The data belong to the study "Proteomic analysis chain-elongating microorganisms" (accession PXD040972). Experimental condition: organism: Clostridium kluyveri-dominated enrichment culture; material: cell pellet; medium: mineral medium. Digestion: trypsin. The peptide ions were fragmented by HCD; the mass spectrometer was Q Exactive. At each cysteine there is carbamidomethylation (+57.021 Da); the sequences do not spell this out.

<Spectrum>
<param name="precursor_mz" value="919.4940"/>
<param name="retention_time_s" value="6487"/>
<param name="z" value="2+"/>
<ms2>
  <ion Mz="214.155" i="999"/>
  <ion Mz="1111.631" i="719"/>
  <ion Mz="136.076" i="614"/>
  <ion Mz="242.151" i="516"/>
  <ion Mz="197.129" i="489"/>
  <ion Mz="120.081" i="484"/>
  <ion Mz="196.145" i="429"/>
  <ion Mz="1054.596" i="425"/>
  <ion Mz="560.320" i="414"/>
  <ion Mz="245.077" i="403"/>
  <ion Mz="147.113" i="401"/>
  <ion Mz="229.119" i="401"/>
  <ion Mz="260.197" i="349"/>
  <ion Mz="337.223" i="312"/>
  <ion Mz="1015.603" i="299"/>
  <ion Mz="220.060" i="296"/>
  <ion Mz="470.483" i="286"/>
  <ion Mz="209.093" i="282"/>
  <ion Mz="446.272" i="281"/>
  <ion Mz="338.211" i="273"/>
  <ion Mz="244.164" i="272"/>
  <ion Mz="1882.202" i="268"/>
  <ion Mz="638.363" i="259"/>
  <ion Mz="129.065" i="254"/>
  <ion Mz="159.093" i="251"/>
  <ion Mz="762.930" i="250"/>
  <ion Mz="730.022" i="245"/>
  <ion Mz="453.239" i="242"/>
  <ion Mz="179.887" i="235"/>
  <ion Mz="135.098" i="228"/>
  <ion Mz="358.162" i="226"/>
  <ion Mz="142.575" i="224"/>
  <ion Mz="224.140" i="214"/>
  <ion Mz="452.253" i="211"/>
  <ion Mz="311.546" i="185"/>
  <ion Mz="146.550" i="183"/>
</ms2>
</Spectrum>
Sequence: QILDEQGPQGLVNWIK
Certainty: 0.90
Alternative assignments: none close
PTMs: none
Theoretical neutral mass: 1836.9734 Da
Precursor error: +0.0 ppm
Intensity explained: 53%
Backbone bonds with an ion: 7 of 15
Residues the ladder does not order: Q1-I2, L3-Q6, P8-V12
Peak annotations: y1 = 147.113, y2 = 260.197, y3 = 446.272, y4 = 560.320, y9 = 1054.596, y10 = 1111.631, b2 = 242.151, b2-H2O = 224.140, b3-H2O = 337.223, b3-NH3 = 338.211, b4-H2O = 452.253, b4-NH3 = 453.239, a2 = 214.155, int(LD) = 229.119, int(DE) = 245.077, int(LDE) = 358.162, immonium W = 159.093